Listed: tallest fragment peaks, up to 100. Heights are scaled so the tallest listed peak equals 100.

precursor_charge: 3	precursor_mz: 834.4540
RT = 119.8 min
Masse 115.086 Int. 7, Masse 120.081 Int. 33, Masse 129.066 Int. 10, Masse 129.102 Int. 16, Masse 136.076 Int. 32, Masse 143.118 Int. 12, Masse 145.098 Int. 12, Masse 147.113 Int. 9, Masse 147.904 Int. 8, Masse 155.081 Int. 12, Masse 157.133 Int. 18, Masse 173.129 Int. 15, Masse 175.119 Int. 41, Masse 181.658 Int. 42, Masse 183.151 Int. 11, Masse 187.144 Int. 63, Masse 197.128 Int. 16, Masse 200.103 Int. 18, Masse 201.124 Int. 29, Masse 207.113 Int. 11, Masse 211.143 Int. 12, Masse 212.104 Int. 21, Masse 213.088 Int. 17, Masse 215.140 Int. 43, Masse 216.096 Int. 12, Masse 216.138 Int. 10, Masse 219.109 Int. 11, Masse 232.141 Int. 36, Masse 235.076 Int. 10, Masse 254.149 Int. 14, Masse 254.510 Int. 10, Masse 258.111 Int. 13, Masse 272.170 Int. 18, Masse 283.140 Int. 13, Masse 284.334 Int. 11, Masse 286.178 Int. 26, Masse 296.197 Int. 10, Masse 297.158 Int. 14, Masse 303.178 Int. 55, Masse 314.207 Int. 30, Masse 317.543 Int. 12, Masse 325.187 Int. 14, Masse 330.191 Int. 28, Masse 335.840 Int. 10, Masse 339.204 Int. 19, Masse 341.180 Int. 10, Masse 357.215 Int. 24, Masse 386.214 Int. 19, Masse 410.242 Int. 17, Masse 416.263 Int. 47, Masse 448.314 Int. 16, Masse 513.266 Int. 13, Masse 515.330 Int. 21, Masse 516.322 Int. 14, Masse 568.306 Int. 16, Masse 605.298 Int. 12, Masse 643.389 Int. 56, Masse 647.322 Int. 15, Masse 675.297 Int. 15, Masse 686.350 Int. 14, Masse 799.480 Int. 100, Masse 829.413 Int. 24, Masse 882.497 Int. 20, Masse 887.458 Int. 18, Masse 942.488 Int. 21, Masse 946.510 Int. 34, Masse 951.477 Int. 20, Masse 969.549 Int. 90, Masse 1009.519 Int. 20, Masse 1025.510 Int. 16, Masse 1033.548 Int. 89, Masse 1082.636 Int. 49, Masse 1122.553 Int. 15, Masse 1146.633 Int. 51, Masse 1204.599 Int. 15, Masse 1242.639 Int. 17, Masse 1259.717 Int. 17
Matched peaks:
mz,ion
129.066,internal-AG
173.129,internal-LS-CO
175.119,y1+
187.144,a2+
197.128,b2-H2O+
200.103,internal-AQ
201.124,internal-LS
215.140,b2+
216.096,internal-QS
232.141,y2+
235.076,internal-SM(ox)
286.178,b3+
296.197,internal-LLS-H2O
303.178,y3+
314.207,internal-LLS
339.204,b4-H2O+
357.215,b4+
410.242,b5-H2O+
416.263,y4+
515.330,y5+
643.389,y6+
799.480,y8+
829.413,b9+
942.488,b10+
946.510,y9+
969.549,y10-CH4SO+
1033.548,y10+
1082.636,y11-CH4SO+
1146.633,y11+
1242.639,b13+
1259.717,y12+
Candidate: TLAAAQSADITAQLLSM(ox)GVQVIAGR [0.99]
Molecular formula: C106H185N31O36S; Calculated mass: 2500.3319 Da; Error: +3.3 ppm; Intensity explained: 60%; Protein: NAD(P)H dehydrogenase (quinone) (lpdA, P9WHH7); Observed mass: 2500.340 Da; Stretches of unproven order: T1-L2, A5-D9, T11-Q13, G18-V19

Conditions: The sample material stems from Mycobacterium tuberculosis H37Rv. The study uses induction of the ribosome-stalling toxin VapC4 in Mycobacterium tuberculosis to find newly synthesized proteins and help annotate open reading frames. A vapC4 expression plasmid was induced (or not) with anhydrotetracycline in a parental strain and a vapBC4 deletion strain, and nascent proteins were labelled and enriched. The protein sample was treated with trypsin for digestion. Acquisition instrument: Orbitrap Eclipse.